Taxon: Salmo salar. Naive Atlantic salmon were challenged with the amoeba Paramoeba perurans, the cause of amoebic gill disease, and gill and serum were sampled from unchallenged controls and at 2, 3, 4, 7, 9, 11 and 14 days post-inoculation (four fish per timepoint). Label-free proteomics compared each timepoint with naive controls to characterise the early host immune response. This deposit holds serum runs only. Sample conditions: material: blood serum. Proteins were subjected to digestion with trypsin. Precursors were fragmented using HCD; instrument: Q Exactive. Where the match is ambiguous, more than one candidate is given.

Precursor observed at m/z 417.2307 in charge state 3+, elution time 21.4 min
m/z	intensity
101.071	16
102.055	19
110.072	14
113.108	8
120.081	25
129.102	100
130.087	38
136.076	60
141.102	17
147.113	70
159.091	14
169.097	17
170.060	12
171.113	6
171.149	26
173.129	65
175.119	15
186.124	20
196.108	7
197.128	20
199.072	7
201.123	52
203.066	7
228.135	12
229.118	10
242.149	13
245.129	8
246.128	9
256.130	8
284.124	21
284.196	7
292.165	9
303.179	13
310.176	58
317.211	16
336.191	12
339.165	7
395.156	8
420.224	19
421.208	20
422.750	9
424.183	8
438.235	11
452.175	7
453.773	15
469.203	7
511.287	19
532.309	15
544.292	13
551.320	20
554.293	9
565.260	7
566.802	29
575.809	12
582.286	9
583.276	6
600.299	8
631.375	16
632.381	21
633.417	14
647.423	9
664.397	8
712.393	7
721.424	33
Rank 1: VEDK[Carbamidomethyl]GLLQYK
Estimated confidence: 0.90
Not ruled out: none close
Modified residues: carbamidomethylation on K4 | Mass error: -0.9 ppm | Share of listed intensity explained: 53% | Cleavages seen: 9 of 9 | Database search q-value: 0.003 | Observed mass: 1248.670 Da
Assignments:
y1+: 147.113
y2+: 310.176
y3+: 438.235
y4+: 551.320
y5+: 664.397
y6+: 721.424
y7++: 453.773
y8++: 511.287
y9++: 575.809
b2+: 229.118
y1-H2O+: 129.102
y1-NH3+: 130.087
y2-H2O+: 292.165
y3-H2O+: 420.224
y3-NH3+: 421.208
y9-H2O++: 566.802
b4-H2O++: 256.130
a2+: 201.123
internal GLL: 284.196
imm Q: 101.071
imm E: 102.055
imm Y: 136.076